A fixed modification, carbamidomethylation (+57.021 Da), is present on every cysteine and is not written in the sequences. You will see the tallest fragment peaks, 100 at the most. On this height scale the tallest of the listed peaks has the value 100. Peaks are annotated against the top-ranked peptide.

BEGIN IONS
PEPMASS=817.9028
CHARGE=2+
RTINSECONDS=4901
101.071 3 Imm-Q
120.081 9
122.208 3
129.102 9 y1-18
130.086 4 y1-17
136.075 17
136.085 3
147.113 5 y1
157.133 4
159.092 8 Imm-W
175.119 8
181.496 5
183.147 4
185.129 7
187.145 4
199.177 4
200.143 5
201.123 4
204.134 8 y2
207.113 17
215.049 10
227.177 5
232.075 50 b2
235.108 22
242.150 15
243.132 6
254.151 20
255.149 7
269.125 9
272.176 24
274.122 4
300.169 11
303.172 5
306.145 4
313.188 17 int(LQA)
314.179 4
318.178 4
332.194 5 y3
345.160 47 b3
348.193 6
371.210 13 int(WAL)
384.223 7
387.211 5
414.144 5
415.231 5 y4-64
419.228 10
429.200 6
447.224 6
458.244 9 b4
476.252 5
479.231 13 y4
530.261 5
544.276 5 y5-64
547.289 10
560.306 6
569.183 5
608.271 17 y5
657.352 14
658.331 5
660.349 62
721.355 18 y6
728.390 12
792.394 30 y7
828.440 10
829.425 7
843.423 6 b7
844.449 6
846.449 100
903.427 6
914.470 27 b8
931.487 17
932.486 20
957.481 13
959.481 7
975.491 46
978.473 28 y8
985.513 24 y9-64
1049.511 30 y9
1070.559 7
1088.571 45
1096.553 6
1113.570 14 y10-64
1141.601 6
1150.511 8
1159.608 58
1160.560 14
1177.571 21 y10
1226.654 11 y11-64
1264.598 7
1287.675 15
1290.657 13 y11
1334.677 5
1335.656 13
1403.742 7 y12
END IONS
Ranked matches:
- ACLLQAWALEM[Oxidation]QGK (prob. 0.99)
Chemical formula: C71H115N19O21S2; Calculated mass: 1633.7956 Da; Backbone bonds with an ion: 12 of 13; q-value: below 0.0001; Organism: Pisum sativum; Observed mass: 1633.791 Da; Stretches of unproven order: A1-C2

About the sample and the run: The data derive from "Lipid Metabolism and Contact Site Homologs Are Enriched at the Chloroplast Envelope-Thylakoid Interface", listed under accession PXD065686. The material is from Lathyrus oleraceus. Sample details: material: chloroplast membrane fraction; extract: sucrose gradient membrane fraction, in-gel tryptic digest. The proteins were cleaved with trypsin. Instrument used: Orbitrap Eclipse.